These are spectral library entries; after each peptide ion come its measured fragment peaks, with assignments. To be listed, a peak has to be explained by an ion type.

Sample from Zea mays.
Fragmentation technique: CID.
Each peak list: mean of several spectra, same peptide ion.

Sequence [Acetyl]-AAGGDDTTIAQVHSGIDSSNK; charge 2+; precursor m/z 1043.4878
435.213(56) "y4"
529.181(23) "b6"
550.237(44) "y5"
630.227(53) "b7"
713.262(93) "b8-H2O"
720.341(43) "y7"
731.276(35) "b8"
807.372(72) "y8"
826.345(94) "b9-H2O"
836.899(29) "y16++"
915.394(34) "b10"
944.429(100) "y9"
951.432(38) "y19++"
986.951(45) "y20++"
1034.468(49) "p-H2O++"
1171.554(32) "y11"
1242.594(56) "y12"
Assignment confidence: near certain, 99%